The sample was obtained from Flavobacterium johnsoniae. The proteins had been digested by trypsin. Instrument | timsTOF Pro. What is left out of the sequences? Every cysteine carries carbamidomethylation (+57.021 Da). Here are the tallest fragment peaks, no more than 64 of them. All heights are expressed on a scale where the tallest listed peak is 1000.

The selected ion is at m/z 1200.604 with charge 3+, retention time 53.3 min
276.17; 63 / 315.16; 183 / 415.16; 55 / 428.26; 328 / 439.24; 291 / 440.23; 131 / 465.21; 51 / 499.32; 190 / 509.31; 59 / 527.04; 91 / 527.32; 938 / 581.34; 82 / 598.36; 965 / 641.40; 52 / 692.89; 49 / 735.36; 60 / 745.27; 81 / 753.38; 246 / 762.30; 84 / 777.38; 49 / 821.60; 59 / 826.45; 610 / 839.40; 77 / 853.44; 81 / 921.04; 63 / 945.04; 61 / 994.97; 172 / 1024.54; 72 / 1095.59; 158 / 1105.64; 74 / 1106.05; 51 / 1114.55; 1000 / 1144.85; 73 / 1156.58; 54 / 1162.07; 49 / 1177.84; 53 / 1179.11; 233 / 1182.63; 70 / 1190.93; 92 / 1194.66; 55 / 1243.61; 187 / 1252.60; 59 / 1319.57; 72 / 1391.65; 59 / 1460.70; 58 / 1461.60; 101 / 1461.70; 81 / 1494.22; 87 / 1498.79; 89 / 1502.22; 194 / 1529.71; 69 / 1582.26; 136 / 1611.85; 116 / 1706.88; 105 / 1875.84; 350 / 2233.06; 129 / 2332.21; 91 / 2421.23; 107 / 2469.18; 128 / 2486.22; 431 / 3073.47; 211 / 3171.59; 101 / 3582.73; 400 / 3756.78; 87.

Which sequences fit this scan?
#1 NSLLVAPMPTASTSQILGNNEAFEPYTSNIYTR	99%

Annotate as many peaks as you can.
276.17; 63 y2+ / 315.16; 183 b3+ / 415.16; 55 int. GNNE / 428.26; 328 b4+ / 439.24; 291 y3+ / 440.23; 131 none / 465.21; 51 none / 499.32; 190 none / 509.31; 59 b5-H2O+ / 527.04; 91 none / 527.32; 938 b5+ / 581.34; 82 b6-NH3+ / 598.36; 965 b6+ / 641.40; 52 none / 692.89; 49 none / 735.36; 60 none / 745.27; 81 none / 753.38; 246 y6+ / 762.30; 84 none / 777.38; 49 none / 821.60; 59 none / 826.45; 610 b8+ / 839.40; 77 none / 853.44; 81 none / 921.04; 63 none / 945.04; 61 none / 994.97; 172 y17++ / 1024.54; 72 b10+ / 1095.59; 158 b11+ / 1105.64; 74 none / 1106.05; 51 none / 1114.55; 1000 y9+ / 1144.85; 73 none / 1156.58; 54 none / 1162.07; 49 none / 1177.84; 53 none / 1179.11; 233 none / 1182.63; 70 b12+ / 1190.93; 92 none / 1194.66; 55 none / 1243.61; 187 y10+ / 1252.60; 59 none / 1319.57; 72 none / 1391.65; 59 none / 1460.70; 58 none / 1461.60; 101 none / 1461.70; 81 y12+ / 1494.22; 87 none / 1498.79; 89 none / 1502.22; 194 none / 1529.71; 69 none / 1582.26; 136 none / 1611.85; 116 b16+ / 1706.88; 105 b17-H2O+ / 1875.84; 350 y16+ / 2233.06; 129 none / 2332.21; 91 none / 2421.23; 107 none / 2469.18; 128 b24-NH3+ / 2486.22; 431 b24+ / 3073.47; 211 y28+ / 3171.59; 101 none / 3582.73; 400 none / 3756.78; 87 none.